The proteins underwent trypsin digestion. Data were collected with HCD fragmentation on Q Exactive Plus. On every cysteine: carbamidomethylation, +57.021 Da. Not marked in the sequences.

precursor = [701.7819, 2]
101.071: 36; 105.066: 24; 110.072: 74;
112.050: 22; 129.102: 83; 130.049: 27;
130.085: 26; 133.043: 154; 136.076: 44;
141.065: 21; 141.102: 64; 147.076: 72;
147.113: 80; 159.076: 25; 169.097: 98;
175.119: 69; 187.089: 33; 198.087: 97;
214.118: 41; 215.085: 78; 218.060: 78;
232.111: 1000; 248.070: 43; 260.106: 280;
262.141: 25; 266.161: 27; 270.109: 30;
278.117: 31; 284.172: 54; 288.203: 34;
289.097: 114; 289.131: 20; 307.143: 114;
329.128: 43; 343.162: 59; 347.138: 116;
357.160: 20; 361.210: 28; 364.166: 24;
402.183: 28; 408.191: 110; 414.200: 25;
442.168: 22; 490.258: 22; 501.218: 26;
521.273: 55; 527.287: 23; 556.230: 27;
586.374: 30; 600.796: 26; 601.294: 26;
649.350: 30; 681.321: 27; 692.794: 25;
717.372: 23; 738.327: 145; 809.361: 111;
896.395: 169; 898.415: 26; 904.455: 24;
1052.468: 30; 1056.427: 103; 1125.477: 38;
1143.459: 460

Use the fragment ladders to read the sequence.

The neutral mass is 1401.549 Da for the 2+ precursor at m/z 701.7819.

Beginning at water plus a proton (19.018), read the y ions from the C-terminus:
y1 147.113: +128.095 = K
y2 307.143: +160.030 = C(+57.02)
y3 408.191: +101.048 = T
y4 521.273: +113.082 = L/I
y6 738.327: +217.054 = tentatively C(+57.02) + G, order unknown
y7 809.361: +71.034 = A
y8 896.395: +87.034 = S
y9 1056.427: +160.032 = C(+57.02)
y10 1143.459: +87.032 = S
Last y -> MH+ (whole peptide): 259.10 = tentatively C(+57.02) + V, or M + Q, order unknown

b ladder, read from the N-terminal end, beginning with a proton (1.007):
b2 260.106: +259.099 = tentatively C(+57.02) + V, or M + Q, order unknown
b3 347.138: +87.032 = S

Sequence with mass gaps: <gap 259.099>SCSA<gap 217.054>LTCK. Each L may be isoleucine.

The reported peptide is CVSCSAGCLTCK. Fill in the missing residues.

259.099 = C(+57.02)V (calculated 259.099)
217.054 = GC(+57.02) (calculated 217.052)
Total: 1401.551 Da calculated, 1401.549 Da from the precursor.

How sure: 99%
Labelled peaks: {"y1": 147.113, "y2": 307.143, "y3": 408.191, "y4": 521.273, "y6": 738.327, "y7": 809.361, "y8": 896.395, "y9": 1056.427, "y10": 1143.459, "b2": 260.106, "b3": 347.138, "y1-H2O": 129.102, "y1-NH3": 130.085, "y2-H2O": 289.131, "b3-H2O": 329.128, "a1": 133.043, "a2": 232.111, "int SA-H2O": 141.065, "int SA": 159.076, "int GC": 218.060, "int SC": 248.070, "int AGC": 289.097, "int AGCL": 402.183}